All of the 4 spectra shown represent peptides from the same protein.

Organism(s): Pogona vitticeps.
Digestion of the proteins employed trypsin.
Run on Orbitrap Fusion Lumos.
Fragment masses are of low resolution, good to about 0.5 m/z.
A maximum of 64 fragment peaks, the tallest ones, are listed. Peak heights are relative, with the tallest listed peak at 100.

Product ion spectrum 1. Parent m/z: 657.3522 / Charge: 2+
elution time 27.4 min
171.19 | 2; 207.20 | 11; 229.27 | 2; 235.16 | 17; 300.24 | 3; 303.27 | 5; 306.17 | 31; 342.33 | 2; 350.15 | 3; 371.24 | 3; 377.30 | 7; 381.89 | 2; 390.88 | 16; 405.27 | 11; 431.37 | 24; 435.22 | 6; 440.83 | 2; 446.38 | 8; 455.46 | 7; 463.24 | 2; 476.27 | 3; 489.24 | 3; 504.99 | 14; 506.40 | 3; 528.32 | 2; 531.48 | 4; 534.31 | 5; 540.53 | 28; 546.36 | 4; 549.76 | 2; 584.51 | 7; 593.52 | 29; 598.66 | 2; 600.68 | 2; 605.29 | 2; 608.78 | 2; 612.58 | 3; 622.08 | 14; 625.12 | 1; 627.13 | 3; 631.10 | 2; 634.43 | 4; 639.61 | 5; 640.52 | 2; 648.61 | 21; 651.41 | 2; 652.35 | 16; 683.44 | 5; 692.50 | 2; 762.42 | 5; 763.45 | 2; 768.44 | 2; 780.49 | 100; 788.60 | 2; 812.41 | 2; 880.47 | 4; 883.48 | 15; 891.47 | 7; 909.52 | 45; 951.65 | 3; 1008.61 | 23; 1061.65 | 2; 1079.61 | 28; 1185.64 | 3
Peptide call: AYAVEPHDKRK
Certainty: 99%
Labelled peaks:
171.19 | 2 <unassigned>; 207.20 | 11 <a2>; 229.27 | 2 <unassigned>; 235.16 | 17 <b2>; 300.24 | 3 <unassigned>; 303.27 | 5 <y2>; 306.17 | 31 <b3>; 342.33 | 2 <y5^2+>; 350.15 | 3 <unassigned>; 371.24 | 3 <unassigned>; 377.30 | 7 <a4>; 381.89 | 2 <unassigned>; 390.88 | 16 <y6^2+>; 405.27 | 11 <b4>; 431.37 | 24 <y3>; 435.22 | 6 <unassigned>; 440.83 | 2 <unassigned>; 446.38 | 8 <unassigned>; 455.46 | 7 <y7^2+>; 463.24 | 2 <unassigned>; 476.27 | 3 <unassigned>; 489.24 | 3 <unassigned>; 504.99 | 14 <y8^2+>; 506.40 | 3 <unassigned>; 528.32 | 2 <unassigned>; 531.48 | 4 <unassigned>; 534.31 | 5 <b5>; 540.53 | 28 <y9^2+>; 546.36 | 4 <y4>; 549.76 | 2 <unassigned>; 584.51 | 7 <unassigned>; 593.52 | 29 <unassigned>; 598.66 | 2 <unassigned>; 600.68 | 2 <unassigned>; 605.29 | 2 <unassigned>; 608.78 | 2 <unassigned>; 612.58 | 3 <unassigned>; 622.08 | 14 <y10^2+>; 625.12 | 1 <unassigned>; 627.13 | 3 <unassigned>; 631.10 | 2 <unassigned>; 634.43 | 4 <unassigned>; 639.61 | 5 <unassigned>; 640.52 | 2 <unassigned>; 648.61 | 21 <p-18^2+>; 651.41 | 2 <unassigned>; 652.35 | 16 <unassigned>; 683.44 | 5 <y5>; 692.50 | 2 <unassigned>; 762.42 | 5 <y6-18>; 763.45 | 2 <unassigned>; 768.44 | 2 <b7>; 780.49 | 100 <y6>; 788.60 | 2 <unassigned>; 812.41 | 2 <unassigned>; 880.47 | 4 <unassigned>; 883.48 | 15 <b8>; 891.47 | 7 <y7-18>; 909.52 | 45 <y7>; 951.65 | 3 <unassigned>; 1008.61 | 23 <y8>; 1061.65 | 2 <y9-18>; 1079.61 | 28 <y9>; 1185.64 | 3 <unassigned>

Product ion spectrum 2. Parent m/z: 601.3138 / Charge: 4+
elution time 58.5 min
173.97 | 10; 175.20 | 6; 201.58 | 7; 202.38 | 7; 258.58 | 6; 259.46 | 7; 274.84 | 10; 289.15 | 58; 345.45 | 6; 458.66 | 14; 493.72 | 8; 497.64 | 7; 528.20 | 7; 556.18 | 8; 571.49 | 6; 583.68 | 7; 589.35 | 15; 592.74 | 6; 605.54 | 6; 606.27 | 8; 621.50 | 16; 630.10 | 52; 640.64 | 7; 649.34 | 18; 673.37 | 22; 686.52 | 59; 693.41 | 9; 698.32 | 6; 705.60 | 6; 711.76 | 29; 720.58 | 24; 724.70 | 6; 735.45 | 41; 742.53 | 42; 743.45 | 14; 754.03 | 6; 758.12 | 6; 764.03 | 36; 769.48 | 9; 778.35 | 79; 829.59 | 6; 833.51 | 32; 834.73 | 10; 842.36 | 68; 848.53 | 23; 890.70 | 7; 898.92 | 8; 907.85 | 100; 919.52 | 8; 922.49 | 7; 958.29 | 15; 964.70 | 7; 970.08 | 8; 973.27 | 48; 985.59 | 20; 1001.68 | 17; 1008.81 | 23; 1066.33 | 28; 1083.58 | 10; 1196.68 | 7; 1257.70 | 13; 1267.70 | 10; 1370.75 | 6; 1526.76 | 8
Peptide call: LSADAMMQALLGSKHKVSMDLR
Certainty: 99%
Labelled peaks:
173.97 | 10 <unassigned>; 175.20 | 6 <unassigned>; 201.58 | 7 <unassigned>; 202.38 | 7 <y3^2+>; 258.58 | 6 <unassigned>; 259.46 | 7 <unassigned>; 274.84 | 10 <unassigned>; 289.15 | 58 <unassigned>; 345.45 | 6 <unassigned>; 458.66 | 14 <unassigned>; 493.72 | 8 <y8^2+>; 497.64 | 7 <unassigned>; 528.20 | 7 <unassigned>; 556.18 | 8 <unassigned>; 571.49 | 6 <b6-18>; 583.68 | 7 <unassigned>; 589.35 | 15 <b6>; 592.74 | 6 <unassigned>; 605.54 | 6 <y16^3+>; 606.27 | 8 <unassigned>; 621.50 | 16 <y5>; 630.10 | 52 <unassigned>; 640.64 | 7 <unassigned>; 649.34 | 18 <y17^3+>; 673.37 | 22 <unassigned>; 686.52 | 59 <unassigned>; 693.41 | 9 <unassigned>; 698.32 | 6 <unassigned>; 705.60 | 6 <unassigned>; 711.76 | 29 <unassigned>; 720.58 | 24 <y6>; 724.70 | 6 <unassigned>; 735.45 | 41 <unassigned>; 742.53 | 42 <y13^2+>; 743.45 | 14 <unassigned>; 754.03 | 6 <unassigned>; 758.12 | 6 <unassigned>; 764.03 | 36 <y21^3+>; 769.48 | 9 <unassigned>; 778.35 | 79 <y14^2+ or b15^2+>; 829.59 | 6 <unassigned>; 833.51 | 32 <unassigned>; 834.73 | 10 <unassigned>; 842.36 | 68 <y15^2+ or b16^2+>; 848.53 | 23 <y7 or b8>; 890.70 | 7 <unassigned>; 898.92 | 8 <y16-18^2+>; 907.85 | 100 <y16^2+>; 919.52 | 8 <b9>; 922.49 | 7 <unassigned>; 958.29 | 15 <unassigned>; 964.70 | 7 <unassigned>; 970.08 | 8 <unassigned>; 973.27 | 48 <y17^2+>; 985.59 | 20 <y8>; 1001.68 | 17 <unassigned>; 1008.81 | 23 <y18^2+>; 1066.33 | 28 <y19^2+>; 1083.58 | 10 <unassigned>; 1196.68 | 7 <unassigned>; 1257.70 | 13 <y11>; 1267.70 | 10 <unassigned>; 1370.75 | 6 <y12>; 1526.76 | 8 <unassigned>

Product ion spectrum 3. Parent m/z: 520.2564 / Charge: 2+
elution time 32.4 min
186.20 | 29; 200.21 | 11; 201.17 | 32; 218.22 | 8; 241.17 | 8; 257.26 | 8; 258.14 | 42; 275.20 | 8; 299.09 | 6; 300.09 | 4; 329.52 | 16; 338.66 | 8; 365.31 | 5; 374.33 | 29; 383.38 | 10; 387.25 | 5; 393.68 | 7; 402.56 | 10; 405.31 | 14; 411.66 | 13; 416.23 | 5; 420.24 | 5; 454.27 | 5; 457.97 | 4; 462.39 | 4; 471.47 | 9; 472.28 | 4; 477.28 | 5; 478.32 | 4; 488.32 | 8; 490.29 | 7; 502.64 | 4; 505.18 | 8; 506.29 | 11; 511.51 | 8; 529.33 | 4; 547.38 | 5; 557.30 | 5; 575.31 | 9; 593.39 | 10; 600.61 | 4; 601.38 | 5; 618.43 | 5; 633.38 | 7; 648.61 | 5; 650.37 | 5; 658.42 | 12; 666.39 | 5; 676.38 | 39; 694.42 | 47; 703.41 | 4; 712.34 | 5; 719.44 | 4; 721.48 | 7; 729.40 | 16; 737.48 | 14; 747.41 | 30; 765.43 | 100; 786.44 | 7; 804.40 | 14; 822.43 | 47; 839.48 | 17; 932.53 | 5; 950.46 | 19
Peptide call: KFETSTAGQA
Certainty: 99%
Labelled peaks:
186.20 | 29 <unassigned>; 200.21 | 11 <y2-18>; 201.17 | 32 <y2-17>; 218.22 | 8 <y2>; 241.17 | 8 <unassigned>; 257.26 | 8 <y3-18>; 258.14 | 42 <b2-18 or y3-17>; 275.20 | 8 <y3>; 299.09 | 6 <unassigned>; 300.09 | 4 <unassigned>; 329.52 | 16 <unassigned>; 338.66 | 8 <unassigned>; 365.31 | 5 <unassigned>; 374.33 | 29 <unassigned>; 383.38 | 10 <b7^2+>; 387.25 | 5 <b3-18>; 393.68 | 7 <unassigned>; 402.56 | 10 <unassigned>; 405.31 | 14 <b3>; 411.66 | 13 <unassigned>; 416.23 | 5 <unassigned>; 420.24 | 5 <unassigned>; 454.27 | 5 <unassigned>; 457.97 | 4 <unassigned>; 462.39 | 4 <unassigned>; 471.47 | 9 <unassigned>; 472.28 | 4 <unassigned>; 477.28 | 5 <unassigned>; 478.32 | 4 <unassigned>; 488.32 | 8 <b4-18>; 490.29 | 7 <unassigned>; 502.64 | 4 <unassigned>; 505.18 | 8 <unassigned>; 506.29 | 11 <b4>; 511.51 | 8 <unassigned>; 529.33 | 4 <unassigned>; 547.38 | 5 <unassigned>; 557.30 | 5 <unassigned>; 575.31 | 9 <b5-18>; 593.39 | 10 <b5>; 600.61 | 4 <unassigned>; 601.38 | 5 <unassigned>; 618.43 | 5 <unassigned>; 633.38 | 7 <unassigned>; 648.61 | 5 <unassigned>; 650.37 | 5 <unassigned>; 658.42 | 12 <unassigned>; 666.39 | 5 <a6>; 676.38 | 39 <b6-18>; 694.42 | 47 <b6>; 703.41 | 4 <unassigned>; 712.34 | 5 <unassigned>; 719.44 | 4 <unassigned>; 721.48 | 7 <unassigned>; 729.40 | 16 <unassigned>; 737.48 | 14 <a7>; 747.41 | 30 <b7-18 or y8-17>; 765.43 | 100 <b7>; 786.44 | 7 <unassigned>; 804.40 | 14 <b8-18>; 822.43 | 47 <b8>; 839.48 | 17 <unassigned>; 932.53 | 5 <b9-18>; 950.46 | 19 <b9>

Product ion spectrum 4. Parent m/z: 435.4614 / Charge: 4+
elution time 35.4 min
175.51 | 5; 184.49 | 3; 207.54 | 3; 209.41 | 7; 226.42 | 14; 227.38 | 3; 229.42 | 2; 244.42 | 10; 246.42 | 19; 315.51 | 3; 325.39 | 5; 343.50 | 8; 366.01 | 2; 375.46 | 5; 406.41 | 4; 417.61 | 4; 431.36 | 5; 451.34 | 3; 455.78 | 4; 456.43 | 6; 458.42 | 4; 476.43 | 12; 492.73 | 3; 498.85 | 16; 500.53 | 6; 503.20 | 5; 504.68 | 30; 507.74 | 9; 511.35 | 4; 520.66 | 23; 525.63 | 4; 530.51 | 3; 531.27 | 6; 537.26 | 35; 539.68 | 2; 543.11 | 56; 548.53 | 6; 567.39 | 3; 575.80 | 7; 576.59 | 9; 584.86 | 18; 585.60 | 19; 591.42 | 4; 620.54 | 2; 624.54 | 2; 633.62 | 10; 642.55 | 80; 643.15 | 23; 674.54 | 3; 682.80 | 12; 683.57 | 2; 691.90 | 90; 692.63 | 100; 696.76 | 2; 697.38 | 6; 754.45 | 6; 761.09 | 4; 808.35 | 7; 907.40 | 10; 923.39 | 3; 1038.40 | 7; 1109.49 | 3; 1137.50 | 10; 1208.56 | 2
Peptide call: IDKVDEERYDTEAR
Certainty: 99%
Labelled peaks:
175.51 | 5 <unassigned>; 184.49 | 3 <unassigned>; 207.54 | 3 <unassigned>; 209.41 | 7 <unassigned>; 226.42 | 14 <unassigned>; 227.38 | 3 <unassigned>; 229.42 | 2 <unassigned>; 244.42 | 10 <unassigned>; 246.42 | 19 <unassigned>; 315.51 | 3 <unassigned>; 325.39 | 5 <unassigned>; 343.50 | 8 <unassigned>; 366.01 | 2 <unassigned>; 375.46 | 5 <unassigned>; 406.41 | 4 <unassigned>; 417.61 | 4 <unassigned>; 431.36 | 5 <unassigned>; 451.34 | 3 <unassigned>; 455.78 | 4 <unassigned>; 456.43 | 6 <unassigned>; 458.42 | 4 <unassigned>; 476.43 | 12 <y4>; 492.73 | 3 <unassigned>; 498.85 | 16 <b12^3+ or y12-17^3+>; 500.53 | 6 <unassigned>; 503.20 | 5 <unassigned>; 504.68 | 30 <y12^3+>; 507.74 | 9 <unassigned>; 511.35 | 4 <unassigned>; 520.66 | 23 <y8^2+>; 525.63 | 4 <unassigned>; 530.51 | 3 <unassigned>; 531.27 | 6 <unassigned>; 537.26 | 35 <unassigned>; 539.68 | 2 <unassigned>; 543.11 | 56 <unassigned>; 548.53 | 6 <unassigned>; 567.39 | 3 <unassigned>; 575.80 | 7 <unassigned>; 576.59 | 9 <unassigned>; 584.86 | 18 <y9^2+>; 585.60 | 19 <unassigned>; 591.42 | 4 <y5>; 620.54 | 2 <unassigned>; 624.54 | 2 <unassigned>; 633.62 | 10 <y10-18^2+ or y10-17^2+>; 642.55 | 80 <y10^2+>; 643.15 | 23 <unassigned>; 674.54 | 3 <unassigned>; 682.80 | 12 <b11^2+ or y11-18^2+>; 683.57 | 2 <unassigned>; 691.90 | 90 <y11^2+>; 692.63 | 100 <unassigned>; 696.76 | 2 <unassigned>; 697.38 | 6 <unassigned>; 754.45 | 6 <y6>; 761.09 | 4 <unassigned>; 808.35 | 7 <unassigned>; 907.40 | 10 <unassigned>; 923.39 | 3 <unassigned>; 1038.40 | 7 <unassigned>; 1109.49 | 3 <unassigned>; 1137.50 | 10 <unassigned>; 1208.56 | 2 <unassigned>

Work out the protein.
Troponin I, cardiac muscle (TNNI3, A0ABM5EI20).

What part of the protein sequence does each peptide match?
AYAVEPHDKRK (62-72), IDKVDEERYDTEAR (138-151), LSADAMMQALLGSKHKVSMDLR (183-204), KFETSTAGQA (241-250).

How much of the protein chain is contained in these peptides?
23% of the protein: 57 of 250 residues.